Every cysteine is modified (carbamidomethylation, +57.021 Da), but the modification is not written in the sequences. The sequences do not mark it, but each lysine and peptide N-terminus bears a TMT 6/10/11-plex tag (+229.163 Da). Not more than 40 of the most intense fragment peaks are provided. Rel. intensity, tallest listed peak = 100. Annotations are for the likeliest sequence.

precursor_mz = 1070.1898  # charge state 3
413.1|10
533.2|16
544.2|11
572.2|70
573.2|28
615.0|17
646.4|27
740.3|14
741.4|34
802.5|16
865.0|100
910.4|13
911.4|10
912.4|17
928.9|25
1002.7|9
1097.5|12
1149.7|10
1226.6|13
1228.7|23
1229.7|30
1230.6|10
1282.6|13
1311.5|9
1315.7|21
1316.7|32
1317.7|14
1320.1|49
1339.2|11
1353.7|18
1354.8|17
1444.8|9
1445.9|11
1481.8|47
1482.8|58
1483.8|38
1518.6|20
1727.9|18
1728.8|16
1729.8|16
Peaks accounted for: b_4+ at 572.2; b_4+ isotope at 573.2; y_12++ at 615.0; y_6+ at 646.4; b_13++ at 741.4; y_8+ at 802.5; b_8+ at 912.4; y_18++ at 928.9; y_10+ at 1002.7; b_10+ at 1097.5; y_12+ at 1228.7; y_13+ at 1315.7; b_12+ at 1353.7; b_12+ isotope at 1354.8; y_14+ at 1444.8; b_13+ at 1481.8; y_17+ at 1727.9; y_17+ isotope at 1728.8
Top candidate: GEGVPAGDGQQQQPDAESPEAEGVLSSAIR [strong, 90%]
Modifications: only the fixed ones
Precursor error: -0.2 ppm
Intensity explained: 45%
Backbone bonds with an ion: 11 of 29
Protein: tRNA (guanine(26)-N(2))-dimethyltransferase (PAPYR_1774, A0ABQ8UWD1)
Position in protein: 584-613
Order taken from the database: G1-V4, P5-D8, G9-Q10, P14-A16, P19-E20, A21-E22, G23-V24, L25-R30

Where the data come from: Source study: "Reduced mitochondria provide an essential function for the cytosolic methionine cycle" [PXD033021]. The sample is from Paratrimastix pyriformis. Conditions of this sample: material: cells; tmt channels: differential centrifugation subcellular fractions (LOPIT). Enzymatic digestion was performed using trypsin. Fragmentation: CID; instrument: Orbitrap Fusion. The fragment scans are low resolution (about ±0.5 m/z).